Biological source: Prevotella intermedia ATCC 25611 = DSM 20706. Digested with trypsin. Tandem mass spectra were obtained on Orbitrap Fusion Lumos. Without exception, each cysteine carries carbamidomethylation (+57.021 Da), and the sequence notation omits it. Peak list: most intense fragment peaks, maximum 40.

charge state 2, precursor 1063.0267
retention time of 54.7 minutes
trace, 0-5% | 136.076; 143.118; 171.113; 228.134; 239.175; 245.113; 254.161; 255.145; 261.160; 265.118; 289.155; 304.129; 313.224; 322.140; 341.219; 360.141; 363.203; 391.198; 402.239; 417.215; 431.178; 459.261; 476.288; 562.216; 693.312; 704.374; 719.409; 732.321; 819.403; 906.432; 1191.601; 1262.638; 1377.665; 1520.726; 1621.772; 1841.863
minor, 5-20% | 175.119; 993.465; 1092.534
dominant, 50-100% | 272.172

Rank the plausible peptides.
GILGYTE[+14.0157]DAVVSSDFLGDPR - fairly confident

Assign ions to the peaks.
{"136.076": "imm(Y)", "143.118": "a2", "171.113": "b2", "175.119": "y1", "245.113": "TE[+14.0157] internal", "254.161": "y2-H2O", "255.145": "y2-NH3", "261.160": "FL internal", "265.118": "YT internal", "272.172": "y2", "304.129": "GYT-H2O internal", "313.224": "a4", "322.140": "GYT internal", "341.219": "b4", "360.141": "TE[+14.0157]D internal", "431.178": "TE[+14.0157]DA internal", "704.374": "y6", "819.403": "y7", "906.432": "y8", "993.465": "y9", "1092.534": "y10", "1191.601": "y11", "1262.638": "y12", "1377.665": "y13", "1520.726": "y14", "1621.772": "y15", "1841.863": "y17"}

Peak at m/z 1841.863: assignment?
It is y17 at m/z 1841.863: the last 17 residues (GYTEDAVVSSDFLGDPR), charge 1+.

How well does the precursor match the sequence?
Compared with the calculated m/z (1063.0260), the error amounts to +0.6 ppm.

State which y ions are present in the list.
y1, y2, y6, y7, y8, y9, y10, y11, y12, y13, y14, y15 and y17.

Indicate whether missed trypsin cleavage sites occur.
There are none.